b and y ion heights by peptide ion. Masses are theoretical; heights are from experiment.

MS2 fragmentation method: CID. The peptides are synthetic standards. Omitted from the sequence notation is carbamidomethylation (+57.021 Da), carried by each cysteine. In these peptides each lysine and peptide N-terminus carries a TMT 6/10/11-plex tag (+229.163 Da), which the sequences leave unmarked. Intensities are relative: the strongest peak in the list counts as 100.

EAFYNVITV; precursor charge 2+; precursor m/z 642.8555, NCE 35
219.134 32 y2
332.218 14 y3
545.329 4 y5
577.318 4 b3
740.382 4 b4
854.425 14 b5
855.461 4 y7
953.493 61 b6
1066.577 100 b7

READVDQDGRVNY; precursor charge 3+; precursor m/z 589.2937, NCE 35
193.639 1 b1^2+
258.161 5 b2^2+
293.679 3 b3^2+
351.193 56 b4^2+
400.727 7 b5^2+
426.204 3 y7^2+
458.240 100 b6^2+
515.314 3 b2
522.270 11 b7^2+
533.252 3 y9^2+
551.294 2 y4
579.783 50 b8^2+
608.315 43 y5
686.344 3 b10^2+
690.805 1 y12^2+
701.378 3 b4
723.342 10 y6
735.879 3 b11^2+
792.900 3 b12^2+
800.446 1 b5
851.401 28 y7
915.473 2 b6
966.428 3 y8
1065.496 15 y9

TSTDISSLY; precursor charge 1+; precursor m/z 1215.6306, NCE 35
418.250 3 b2
519.298 5 b3
634.325 100 b4
747.409 41 b5
834.441 35 b6
885.420 7 y8
921.473 51 b7
1034.557 67 b8

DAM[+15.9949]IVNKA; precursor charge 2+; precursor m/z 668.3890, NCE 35
330.716 1 y4^2+
345.197 78 b1
387.258 4 y5^2+
416.234 30 b2
447.313 20 y2
460.775 7 y6^2+
496.294 3 y7^2+
561.356 65 y3
563.270 40 b3
623.865 97 b7^2+
660.424 100 y4
676.354 17 b4
773.508 42 y5
775.422 29 b5
889.465 14 b6
920.544 15 y6
991.581 42 y7

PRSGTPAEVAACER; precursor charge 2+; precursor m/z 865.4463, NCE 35
304.162 1 y2
448.761 2 b7^2+
464.192 2 y3
483.324 8 b2
501.737 1 y9^2+
513.282 2 b8^2+
562.817 7 b9^2+
570.356 3 b3
598.335 6 b10^2+
606.266 4 y5
627.378 2 b4
633.854 8 b11^2+
702.338 3 y13^2+
705.335 26 y6
713.869 12 b12^2+
728.425 8 b5
778.390 19 b13^2+
825.478 11 b6
834.377 100 y7
896.515 3 b7
905.415 1 y8
1002.467 16 y9
1025.558 14 b8
1103.515 1 y10
1124.626 4 b9
1160.536 3 y11
1195.663 4 b10
1247.568 16 y12
1266.700 7 b11
1555.774 19 b13

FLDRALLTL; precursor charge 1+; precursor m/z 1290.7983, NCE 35
377.239 2 b1
490.323 5 b2
605.350 28 b3
686.456 100 y6
761.451 14 b4
801.483 4 y7
832.488 6 b5
914.567 3 y8
945.572 9 b6
1058.656 18 b7
1159.704 29 b8

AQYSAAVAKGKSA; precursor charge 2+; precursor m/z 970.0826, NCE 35
301.207 4 b1
429.266 6 b2
510.334 1 y6^2+
534.345 2 y3
559.869 1 y7^2+
591.366 8 y4
592.329 8 b3
595.387 4 y8^2+
674.422 5 y10^2+
674.903 2 b9^2+
679.361 10 b4
703.414 1 b10^2+
750.398 8 b5
755.953 1 y11^2+
819.983 7 y12^2+
821.435 18 b6
882.043 100 b11^2+
920.504 19 b7
925.559 29 b12^2+
948.624 14 y5
991.541 6 b8
1019.661 23 y6
1118.730 8 y7
1189.767 11 y8
1260.804 6 y9
1347.836 13 y10
1348.799 7 b9
1405.820 2 b10
1510.899 7 y11
1638.958 4 y12

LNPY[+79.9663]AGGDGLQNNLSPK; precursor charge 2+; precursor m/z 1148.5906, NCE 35
343.254 7 b1
376.276 17 y1
457.297 53 b2
473.328 61 y2
554.350 3 b3
560.361 23 y3
600.351 3 y9^2+
673.445 7 y4
714.886 2 y12^2+
787.488 9 y5
797.380 6 b4
868.417 8 b5
871.919 9 y14^2+
901.530 13 y6
920.446 6 y15^2+
925.438 5 b6
977.467 4 y16^2+
982.460 8 b7
1029.589 7 y7
1097.487 100 b8
1154.508 1 b9
1199.695 91 y9
1267.592 8 b10
1314.721 3 y10
1371.743 7 y11
1395.651 9 b11
1428.764 12 y12
1499.802 8 y13
1509.694 6 b12
1623.737 4 b13
1736.821 18 b14
1742.831 7 y14
1823.853 11 b15
1839.884 34 y15
1920.905 5 b16
1953.927 6 y16

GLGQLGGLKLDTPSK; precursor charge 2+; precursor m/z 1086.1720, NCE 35
376.276 5 y1
400.276 2 b2
457.297 2 b3
463.308 3 y2
560.361 17 y3
585.356 11 b4
623.892 1 y7^2+
641.916 3 b9^2+
661.408 65 y4
698.440 9 b5
737.456 2 y10^2+
755.461 28 b6
776.435 7 y5
793.998 3 y11^2+
806.495 4 b12^2+
812.483 4 b7
855.022 1 b13^2+
886.538 5 y13^2+
889.519 7 y6
898.538 3 b14^2+
925.567 7 b8
943.080 3 y14^2+
1246.777 7 y7
1282.825 12 b9
1359.861 2 y8
1395.909 9 b10
1416.883 5 y9
1473.904 15 y10
1510.936 100 b11
1586.988 5 y11
1611.983 14 b12
1772.068 3 y13
1796.068 2 b14